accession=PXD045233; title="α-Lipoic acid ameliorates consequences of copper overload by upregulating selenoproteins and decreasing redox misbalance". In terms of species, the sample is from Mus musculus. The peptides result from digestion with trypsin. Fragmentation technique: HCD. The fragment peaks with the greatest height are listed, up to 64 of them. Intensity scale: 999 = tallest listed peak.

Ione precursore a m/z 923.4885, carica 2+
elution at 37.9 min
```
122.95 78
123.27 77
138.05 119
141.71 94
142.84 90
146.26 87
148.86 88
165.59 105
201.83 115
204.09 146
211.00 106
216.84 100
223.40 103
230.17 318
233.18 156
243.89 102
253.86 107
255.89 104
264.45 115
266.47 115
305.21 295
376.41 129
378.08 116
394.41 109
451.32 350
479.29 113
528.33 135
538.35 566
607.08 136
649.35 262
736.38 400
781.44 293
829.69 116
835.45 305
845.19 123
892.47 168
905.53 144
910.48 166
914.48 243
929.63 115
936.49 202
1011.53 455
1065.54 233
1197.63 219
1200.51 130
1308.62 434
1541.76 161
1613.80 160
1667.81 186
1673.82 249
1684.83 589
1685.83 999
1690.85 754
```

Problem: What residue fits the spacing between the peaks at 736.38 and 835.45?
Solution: The match is valine (V): gap 99.07, residue mass 99.07.

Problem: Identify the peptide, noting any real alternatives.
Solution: [TMTpro]-SQESVTEQDSK[TMTpro]
Confidence in the match: 99%
Runners-up: none

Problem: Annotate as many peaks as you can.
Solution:
mz,ion
538.35,y(2)
1011.53,y(6)
1308.62,b(9)
736.38,b(4)
451.32,y(1)
835.45,b(5)
305.21,tag ion
781.44,y(4)
649.35,b(3)
914.48,precursor-H2O(2+)
1065.54,b(7)
1197.63,y(8)
936.49,b(6)
892.47,y(5)-H2O
910.48,y(5)

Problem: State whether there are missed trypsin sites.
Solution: Missed cleavages: none.